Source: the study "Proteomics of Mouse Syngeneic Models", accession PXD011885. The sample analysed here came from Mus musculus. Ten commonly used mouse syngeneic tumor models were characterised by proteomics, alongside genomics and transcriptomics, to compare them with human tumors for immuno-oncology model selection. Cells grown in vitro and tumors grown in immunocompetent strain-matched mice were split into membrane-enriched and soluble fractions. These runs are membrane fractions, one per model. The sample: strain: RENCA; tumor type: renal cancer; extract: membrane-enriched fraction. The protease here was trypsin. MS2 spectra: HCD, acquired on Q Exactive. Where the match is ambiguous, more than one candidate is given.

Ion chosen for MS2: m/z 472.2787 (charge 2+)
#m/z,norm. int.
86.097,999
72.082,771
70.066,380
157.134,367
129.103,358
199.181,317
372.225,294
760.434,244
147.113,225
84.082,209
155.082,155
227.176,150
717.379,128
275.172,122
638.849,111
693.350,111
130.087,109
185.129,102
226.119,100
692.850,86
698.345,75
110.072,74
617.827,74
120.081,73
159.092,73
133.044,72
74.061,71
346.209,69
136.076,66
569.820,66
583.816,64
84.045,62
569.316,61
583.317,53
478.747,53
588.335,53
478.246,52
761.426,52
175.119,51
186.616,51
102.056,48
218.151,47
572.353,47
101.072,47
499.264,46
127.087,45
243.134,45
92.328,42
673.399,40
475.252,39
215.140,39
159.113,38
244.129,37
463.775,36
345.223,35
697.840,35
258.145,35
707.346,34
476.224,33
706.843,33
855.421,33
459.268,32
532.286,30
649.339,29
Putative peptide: LLELEAQK
Estimated probability: 0.99
Runners-up: nothing close
Monoisotopic mass: 942.5386 Da
Error: +4.5 ppm
Share of listed intensity explained: 39%
Bond coverage: 6 of 7
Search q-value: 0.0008
From protein: N-acetyllactosaminide beta-1,3-N-acetylglucosaminyltransferase 3 (B3gnt3, Q5JCS9)
Position in protein: 162-169
Taxon: Mus musculus
Precursor neutral mass: 942.543 Da
Stretches of unproven order: none
Peak identities:
mz,ion
147.113,y1
275.172,y2
346.209,y3
475.252,y4
588.335,y5
717.379,y6
227.176,b2
129.103,y1-18
130.087,y1-17
258.145,y2-17
199.181,a2
84.045,E-18 immonium
84.082,K-17 immonium
86.097,L/I immonium
101.072,Q immonium
102.056,E immonium